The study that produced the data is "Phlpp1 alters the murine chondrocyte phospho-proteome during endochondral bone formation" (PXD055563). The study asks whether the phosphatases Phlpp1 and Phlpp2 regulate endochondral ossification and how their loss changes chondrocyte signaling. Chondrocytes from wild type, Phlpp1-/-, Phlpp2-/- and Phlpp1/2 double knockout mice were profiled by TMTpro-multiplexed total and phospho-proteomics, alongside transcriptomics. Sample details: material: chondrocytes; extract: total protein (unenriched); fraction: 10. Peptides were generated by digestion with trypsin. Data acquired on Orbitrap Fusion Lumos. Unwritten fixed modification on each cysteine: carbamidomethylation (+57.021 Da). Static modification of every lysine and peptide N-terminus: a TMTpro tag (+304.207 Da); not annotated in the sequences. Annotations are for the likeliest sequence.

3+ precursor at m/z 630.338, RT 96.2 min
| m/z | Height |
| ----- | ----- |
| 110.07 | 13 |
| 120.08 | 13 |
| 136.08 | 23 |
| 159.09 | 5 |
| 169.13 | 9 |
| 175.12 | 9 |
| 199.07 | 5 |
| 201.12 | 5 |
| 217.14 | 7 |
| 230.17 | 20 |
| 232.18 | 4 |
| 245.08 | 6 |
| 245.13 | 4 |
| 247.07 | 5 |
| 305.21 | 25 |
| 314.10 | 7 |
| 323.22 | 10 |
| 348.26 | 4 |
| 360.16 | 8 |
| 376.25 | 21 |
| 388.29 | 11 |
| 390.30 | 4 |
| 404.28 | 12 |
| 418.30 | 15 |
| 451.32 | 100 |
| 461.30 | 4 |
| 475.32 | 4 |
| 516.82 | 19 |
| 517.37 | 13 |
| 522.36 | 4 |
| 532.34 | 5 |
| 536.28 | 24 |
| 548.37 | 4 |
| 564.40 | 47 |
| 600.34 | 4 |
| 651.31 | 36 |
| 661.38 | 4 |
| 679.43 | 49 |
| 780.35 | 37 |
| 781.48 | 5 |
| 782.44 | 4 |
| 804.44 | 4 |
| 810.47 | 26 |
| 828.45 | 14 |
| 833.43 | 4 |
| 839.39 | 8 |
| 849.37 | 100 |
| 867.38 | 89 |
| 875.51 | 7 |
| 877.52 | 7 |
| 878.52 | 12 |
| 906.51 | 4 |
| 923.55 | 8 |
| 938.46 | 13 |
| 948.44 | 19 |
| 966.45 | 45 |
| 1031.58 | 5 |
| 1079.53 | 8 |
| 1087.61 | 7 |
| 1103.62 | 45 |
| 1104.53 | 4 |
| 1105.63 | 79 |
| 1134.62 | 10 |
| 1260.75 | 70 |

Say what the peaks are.
451.32 (y1+ +K), 564.40 (y2+ +L), 679.43 (y3+ +D), 810.47 (y4+ +M), 923.55 (y5+ +L), 376.25 (b1+ +A), 536.28 (b2+ +C), 651.31 (b3+ +D), 780.35 (b4+ +E), 867.38 (b5+ +S), 966.45 (b6+ +V), 1079.53 (b7+ +L), 849.37 (b5-H2O+), 948.44 (b6-H2O+), 348.26 (a1+), 839.39 (a5+), 938.46 (a6+), 217.14 (internal LM-CO), 245.08 (internal DE), 245.13 (internal LM), 247.07 (internal MD), 360.16 (internal LMD), 305.21 (tag ion)

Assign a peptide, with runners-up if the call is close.
ACDESVLMDLK (secure)

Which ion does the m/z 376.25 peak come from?
The annotation at m/z 376.25 is b1+, which stands for the first residue (A), charge 1+.

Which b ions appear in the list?
b1, b2, b3, b4, b5, b6 and b7.

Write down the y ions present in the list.
y1, y2, y3, y4 and y5.

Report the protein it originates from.
Probable ATP-dependent RNA helicase DDX41 (Ddx41, Q91VN6), residues 539 to 549.